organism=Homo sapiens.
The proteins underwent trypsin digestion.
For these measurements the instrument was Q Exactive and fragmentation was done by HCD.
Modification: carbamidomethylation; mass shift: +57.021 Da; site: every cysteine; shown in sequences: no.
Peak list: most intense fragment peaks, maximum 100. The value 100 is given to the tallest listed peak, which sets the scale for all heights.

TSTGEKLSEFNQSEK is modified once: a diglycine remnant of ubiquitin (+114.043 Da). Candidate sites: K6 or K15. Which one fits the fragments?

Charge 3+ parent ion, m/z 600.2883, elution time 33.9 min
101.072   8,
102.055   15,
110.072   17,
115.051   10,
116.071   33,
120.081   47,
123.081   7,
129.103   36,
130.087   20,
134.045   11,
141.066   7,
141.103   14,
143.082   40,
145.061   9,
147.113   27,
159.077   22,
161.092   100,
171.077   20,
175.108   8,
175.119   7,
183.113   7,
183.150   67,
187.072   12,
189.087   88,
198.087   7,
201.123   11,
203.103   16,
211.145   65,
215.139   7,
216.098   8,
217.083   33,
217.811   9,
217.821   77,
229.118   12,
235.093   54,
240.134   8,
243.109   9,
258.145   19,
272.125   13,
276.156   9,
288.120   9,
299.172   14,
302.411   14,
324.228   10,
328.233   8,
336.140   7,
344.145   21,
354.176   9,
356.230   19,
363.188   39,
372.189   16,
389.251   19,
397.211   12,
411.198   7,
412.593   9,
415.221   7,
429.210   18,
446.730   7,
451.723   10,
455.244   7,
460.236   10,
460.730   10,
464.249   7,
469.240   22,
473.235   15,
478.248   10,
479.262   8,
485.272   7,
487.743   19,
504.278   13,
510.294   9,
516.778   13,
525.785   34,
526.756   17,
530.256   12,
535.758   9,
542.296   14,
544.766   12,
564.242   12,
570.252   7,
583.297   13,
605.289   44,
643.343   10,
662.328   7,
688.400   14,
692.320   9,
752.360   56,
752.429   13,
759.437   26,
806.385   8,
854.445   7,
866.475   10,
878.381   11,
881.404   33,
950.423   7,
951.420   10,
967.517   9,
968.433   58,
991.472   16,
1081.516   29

A modification at K6 accounts for y3 at 363.188, y6 at 752.360 and y8 at 968.433, whereas one at K15 does not. Modification site K6, peptide TSTGEK[GG]LSEFNQSEK.

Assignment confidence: secure
Fragment ions:
147.113 → y1
276.156 → y2
363.188 → y3
605.289 → y5
752.360 → y6
881.404 → y7
968.433 → y8
1081.516 → y9
662.328 → y10 2+
189.087 → b2
129.103 → y1-H2O
130.087 → y1-NH3
258.145 → y2-H2O
473.235 → y4-H2O
950.423 → y8-H2O
171.077 → b2-H2O
272.125 → b3-H2O
161.092 → a2
288.120 → int(TGE)
411.198 → int(GEK[GG]-H2O)
429.210 → int(GEK[GG])
485.272 → int(EK[GG]L)
530.256 → int(TGEK[GG])
542.296 → int(GEK[GG]L)
101.072 → imm Q
102.055 → imm E
120.081 → imm F